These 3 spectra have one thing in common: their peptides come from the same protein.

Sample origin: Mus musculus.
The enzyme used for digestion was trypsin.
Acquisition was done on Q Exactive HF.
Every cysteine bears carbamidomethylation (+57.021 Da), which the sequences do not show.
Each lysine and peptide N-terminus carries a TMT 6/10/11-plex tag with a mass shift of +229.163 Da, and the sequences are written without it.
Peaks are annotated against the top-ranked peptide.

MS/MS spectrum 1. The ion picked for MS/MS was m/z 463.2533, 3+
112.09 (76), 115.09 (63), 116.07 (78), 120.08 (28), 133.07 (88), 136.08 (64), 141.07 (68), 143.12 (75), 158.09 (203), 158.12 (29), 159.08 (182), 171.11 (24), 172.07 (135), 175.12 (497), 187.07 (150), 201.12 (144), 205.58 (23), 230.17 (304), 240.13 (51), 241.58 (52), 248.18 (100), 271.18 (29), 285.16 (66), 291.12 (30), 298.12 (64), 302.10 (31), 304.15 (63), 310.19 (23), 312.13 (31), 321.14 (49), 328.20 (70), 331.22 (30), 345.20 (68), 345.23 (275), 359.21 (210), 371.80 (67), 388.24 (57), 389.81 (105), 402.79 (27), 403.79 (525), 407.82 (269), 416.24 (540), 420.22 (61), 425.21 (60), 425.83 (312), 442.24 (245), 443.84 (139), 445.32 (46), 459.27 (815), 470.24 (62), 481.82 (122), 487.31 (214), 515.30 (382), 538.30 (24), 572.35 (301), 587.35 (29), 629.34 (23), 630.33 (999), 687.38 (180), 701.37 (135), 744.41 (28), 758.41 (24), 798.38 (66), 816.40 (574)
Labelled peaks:
175.12 → y1
345.23 → y3
459.27 → y4
572.35 → y5
687.38 → y6
758.41 → y7
359.21 → b1
416.24 → b2
515.30 → b3
630.33 → b4
701.37 → b5
816.40 → b6
158.09 → y1-NH3
271.18 → y2-NH3
328.20 → y3-NH3
442.24 → y4-NH3
798.38 → b6-H2O
331.22 → a1
388.24 → a2
487.31 → a3
143.12 → GL-CO internal
159.08 → DA-CO internal
171.11 → GL internal
172.07 → NG internal
187.07 → DA internal
285.16 → ING internal
302.10 → DAD internal
112.09 → Imm-R-NH3
230.17 → whole tag
Best hit: Q[Deamidated]GVDADINGLR
ID confidence: 99%
Close rivals: nothing close

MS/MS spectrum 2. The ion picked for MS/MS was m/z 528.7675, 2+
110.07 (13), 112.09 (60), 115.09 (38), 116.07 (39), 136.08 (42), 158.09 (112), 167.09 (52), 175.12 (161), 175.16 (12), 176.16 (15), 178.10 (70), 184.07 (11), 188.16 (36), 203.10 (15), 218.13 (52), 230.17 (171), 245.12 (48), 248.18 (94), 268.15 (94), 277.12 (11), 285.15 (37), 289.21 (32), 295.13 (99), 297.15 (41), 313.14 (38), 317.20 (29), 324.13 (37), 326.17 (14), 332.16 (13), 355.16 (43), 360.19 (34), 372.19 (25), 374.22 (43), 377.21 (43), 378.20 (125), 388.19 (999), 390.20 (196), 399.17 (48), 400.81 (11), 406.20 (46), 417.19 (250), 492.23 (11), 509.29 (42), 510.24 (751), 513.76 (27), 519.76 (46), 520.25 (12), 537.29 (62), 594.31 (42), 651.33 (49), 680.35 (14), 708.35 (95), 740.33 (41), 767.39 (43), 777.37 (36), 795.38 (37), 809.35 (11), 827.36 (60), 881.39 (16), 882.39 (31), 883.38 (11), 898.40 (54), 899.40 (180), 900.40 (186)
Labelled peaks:
175.12 → y1
520.25 → y6
740.33 → y8
317.20 → b1
374.22 → b2
537.29 → b3
594.31 → b4
651.33 → b5
708.35 → b6
795.38 → b7
158.09 → y1-NH3
245.12 → y2-NH3
332.16 → y3-NH3
777.37 → b7-H2O
289.21 → a1
509.29 → a3
680.35 → a6
767.39 → a7
519.76 → p-H2O++
112.09 → Imm-R-NH3
136.08 → Imm-Y
230.17 → whole tag
Best hit: SGYGGGSSR
ID confidence: 99%
Close rivals: nothing close

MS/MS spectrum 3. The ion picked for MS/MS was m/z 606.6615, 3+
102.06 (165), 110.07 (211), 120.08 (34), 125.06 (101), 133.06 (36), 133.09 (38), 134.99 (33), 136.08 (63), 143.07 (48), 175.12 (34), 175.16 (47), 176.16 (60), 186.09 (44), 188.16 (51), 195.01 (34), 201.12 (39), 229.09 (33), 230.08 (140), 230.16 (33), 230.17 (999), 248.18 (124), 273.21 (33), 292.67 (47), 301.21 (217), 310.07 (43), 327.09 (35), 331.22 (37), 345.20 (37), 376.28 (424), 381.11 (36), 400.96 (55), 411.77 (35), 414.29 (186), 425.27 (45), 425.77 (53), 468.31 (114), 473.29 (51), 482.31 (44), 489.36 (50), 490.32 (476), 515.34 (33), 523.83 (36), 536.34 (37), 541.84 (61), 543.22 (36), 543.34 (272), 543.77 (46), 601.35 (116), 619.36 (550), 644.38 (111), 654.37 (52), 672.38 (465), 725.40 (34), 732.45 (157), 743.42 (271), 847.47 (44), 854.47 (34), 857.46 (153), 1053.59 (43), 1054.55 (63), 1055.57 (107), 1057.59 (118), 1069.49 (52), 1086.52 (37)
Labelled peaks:
376.28 → y1
490.32 → y2
619.36 → y3
732.45 → y4
847.47 → y5
301.21 → b1
414.29 → b2
543.34 → b3
672.38 → b4
743.42 → b5
857.46 → b6
1086.52 → b8
473.29 → y2-NH3
601.35 → y3-H2O
654.37 → b4-H2O
725.40 → b5-H2O
1069.49 → b8-NH3
273.21 → a1
515.34 → a3
644.38 → a4
186.09 → AN internal
229.09 → NN internal
230.08 → ND internal
102.06 → Imm-E
230.17 → whole tag
Best hit: ALEEANNDLENK
ID confidence: 99%
Close rivals: nothing close

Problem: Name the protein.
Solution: Keratin, type I cytoskeletal 9 (KRT9, P35527, Homo sapiens).

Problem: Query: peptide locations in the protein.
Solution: SGYGGGSSR (51-59), ALEEANNDLENK (173-184), QGVDADINGLR (251-261).

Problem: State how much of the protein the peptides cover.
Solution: The sequence coverage is 32 of 623 residues, equal to 5%.